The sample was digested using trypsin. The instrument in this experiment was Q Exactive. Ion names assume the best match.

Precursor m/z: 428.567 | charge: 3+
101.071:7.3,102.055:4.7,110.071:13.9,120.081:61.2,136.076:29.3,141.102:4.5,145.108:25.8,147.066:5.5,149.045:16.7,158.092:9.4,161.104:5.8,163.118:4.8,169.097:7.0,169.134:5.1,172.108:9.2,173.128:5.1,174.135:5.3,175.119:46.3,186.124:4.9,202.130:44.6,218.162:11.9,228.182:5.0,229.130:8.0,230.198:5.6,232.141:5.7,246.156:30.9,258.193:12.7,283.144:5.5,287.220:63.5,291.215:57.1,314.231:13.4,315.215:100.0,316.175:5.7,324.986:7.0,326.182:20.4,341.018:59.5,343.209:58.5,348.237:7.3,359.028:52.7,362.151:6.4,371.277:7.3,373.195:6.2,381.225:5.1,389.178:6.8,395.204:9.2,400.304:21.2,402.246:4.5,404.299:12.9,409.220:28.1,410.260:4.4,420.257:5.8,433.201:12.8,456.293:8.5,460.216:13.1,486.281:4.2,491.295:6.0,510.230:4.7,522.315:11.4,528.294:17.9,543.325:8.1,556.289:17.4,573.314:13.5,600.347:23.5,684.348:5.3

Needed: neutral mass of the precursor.
1282.679 Da, found by subtracting 1.00728 from the m/z and multiplying the difference by 3.

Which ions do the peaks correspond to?
immonium Q at 101.071, immonium F at 120.081, immonium Y at 136.076, intact tag at 145.108, y1-NH3 at 158.092, y3^2 at 172.108, y1 at 175.119, a1 at 218.162, y2-NH3 at 229.130, b1 at 246.156, y3-NH3 at 326.182, y3 at 343.209, a2 at 381.225, b2 at 409.220, y4 at 456.293, a3 at 528.294, y5 at 543.325, b3 at 556.289, y6 at 600.347, b4 at 684.348

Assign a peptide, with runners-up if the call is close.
{"[iTRAQ4plex]-TYFQGSLPAR": "99%"}

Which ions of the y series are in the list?
y1, y3, y4, y5 and y6.

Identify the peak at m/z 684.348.
The signal at m/z 684.348 is annotated b4: the first 4 residues (TYFQ), charge 1+.